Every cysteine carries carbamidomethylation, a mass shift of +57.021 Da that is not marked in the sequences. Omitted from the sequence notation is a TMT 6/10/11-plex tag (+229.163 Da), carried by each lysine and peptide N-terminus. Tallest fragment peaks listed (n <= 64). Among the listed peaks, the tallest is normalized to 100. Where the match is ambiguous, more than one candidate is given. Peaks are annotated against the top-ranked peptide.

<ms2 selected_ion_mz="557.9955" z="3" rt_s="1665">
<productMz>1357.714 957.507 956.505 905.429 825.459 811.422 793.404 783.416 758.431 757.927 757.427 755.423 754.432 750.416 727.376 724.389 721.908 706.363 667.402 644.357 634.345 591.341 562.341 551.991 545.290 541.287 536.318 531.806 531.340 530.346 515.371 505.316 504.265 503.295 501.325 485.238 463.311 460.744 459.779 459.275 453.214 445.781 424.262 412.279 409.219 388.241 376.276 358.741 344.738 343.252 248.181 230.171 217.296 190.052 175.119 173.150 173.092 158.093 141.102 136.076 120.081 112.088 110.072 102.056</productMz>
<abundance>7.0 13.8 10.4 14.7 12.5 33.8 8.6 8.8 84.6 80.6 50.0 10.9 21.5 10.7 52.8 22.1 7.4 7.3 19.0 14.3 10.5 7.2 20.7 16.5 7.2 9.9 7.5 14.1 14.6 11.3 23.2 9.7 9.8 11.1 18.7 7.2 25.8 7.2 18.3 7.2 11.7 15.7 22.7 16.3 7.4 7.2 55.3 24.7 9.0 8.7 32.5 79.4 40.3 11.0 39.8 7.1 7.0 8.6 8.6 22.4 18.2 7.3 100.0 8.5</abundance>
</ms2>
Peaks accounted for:
y1 +K 376.276
y2 +S 463.311
y4 +GF 667.402
y5 +S 754.432
y6 +A 825.459
y7 +M 956.505
b2^2+ +KE 358.741
b3^2+ +M 424.262
b4^2+ +A 459.779
b5^2+ +S 503.295
b6^2+ +G 531.806
precursor-H2O^3+ 551.991
imm(E) 102.056
imm(F) 120.081
cleaved tag 230.171
Peptide: KEMASGFSK (99%)
Mods: only the fixed ones
Error: +0.8 ppm
Share of listed intensity explained: 27%
Backbone bonds with an ion: 7 of 8
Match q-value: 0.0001

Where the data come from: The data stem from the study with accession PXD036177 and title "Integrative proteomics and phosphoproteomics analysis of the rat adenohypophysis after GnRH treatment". Organism(s): Rattus norvegicus. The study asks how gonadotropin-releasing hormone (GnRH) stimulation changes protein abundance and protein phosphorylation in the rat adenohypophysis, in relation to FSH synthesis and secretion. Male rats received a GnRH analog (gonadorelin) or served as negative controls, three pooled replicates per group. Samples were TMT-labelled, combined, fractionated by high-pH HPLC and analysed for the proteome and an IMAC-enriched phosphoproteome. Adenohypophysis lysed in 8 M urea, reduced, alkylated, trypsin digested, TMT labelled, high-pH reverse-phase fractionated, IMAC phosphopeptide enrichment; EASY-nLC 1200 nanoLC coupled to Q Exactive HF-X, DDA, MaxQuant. Sample details: material: adenohypophysis; multiplexed conditions: negative control and GnRH (gonadorelin) treated. The protein sample was treated with trypsin for digestion. The technique used to fragment the peptides was HCD.